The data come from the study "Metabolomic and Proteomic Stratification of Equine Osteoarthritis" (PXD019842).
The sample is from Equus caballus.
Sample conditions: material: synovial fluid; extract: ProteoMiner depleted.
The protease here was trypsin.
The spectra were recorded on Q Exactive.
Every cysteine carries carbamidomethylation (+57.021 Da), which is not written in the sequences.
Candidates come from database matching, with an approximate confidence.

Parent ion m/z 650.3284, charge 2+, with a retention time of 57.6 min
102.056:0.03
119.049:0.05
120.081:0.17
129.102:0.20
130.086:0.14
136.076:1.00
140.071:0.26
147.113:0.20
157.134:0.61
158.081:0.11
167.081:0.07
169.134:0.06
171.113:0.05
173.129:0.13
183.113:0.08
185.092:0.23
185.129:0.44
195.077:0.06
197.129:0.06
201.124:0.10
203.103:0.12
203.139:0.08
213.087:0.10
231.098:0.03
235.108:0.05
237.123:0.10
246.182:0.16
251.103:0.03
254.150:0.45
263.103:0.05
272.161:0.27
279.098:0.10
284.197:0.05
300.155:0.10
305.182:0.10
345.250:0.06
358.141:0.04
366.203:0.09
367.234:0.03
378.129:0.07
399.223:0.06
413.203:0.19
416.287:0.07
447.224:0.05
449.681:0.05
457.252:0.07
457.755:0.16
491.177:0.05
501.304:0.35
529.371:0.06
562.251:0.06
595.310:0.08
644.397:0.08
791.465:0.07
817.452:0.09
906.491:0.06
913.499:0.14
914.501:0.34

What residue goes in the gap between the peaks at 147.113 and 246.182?
The step is 99.069; valine (V) has residue mass 99.068 and matches it.

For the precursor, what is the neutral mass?
A neutral mass of 1298.642 Da follows from (m/z − 1.00728) × 2.

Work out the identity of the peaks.
147.113 y1 +K, 246.182 y2 +V, 345.250 y3 +V, 416.287 y4 +A, 529.371 y5 +I, 644.397 y6 +D, 791.465 y7 +F, 906.491 y8 +D, 231.098 b2 +ET, 129.102 y1-18, 130.086 y1-17, 213.087 b2-18, 491.177 b4-18, 102.056 a1, 203.103 a2, 284.197 internal-IAV, 300.155 internal-DIA, 378.129 internal-DFD, 399.223 internal-DIAV, 447.224 internal-FDIA, 120.081 imm F, 136.076 imm Y

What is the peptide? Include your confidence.
ETYDFDIAVVK
Reliability: 99%
Apparently also in the isolation window: AISLPSLDPVSAK [z=2] - 185.129 b2, 272.161 b3, 305.182 y3, 501.304 y5, 913.499 y9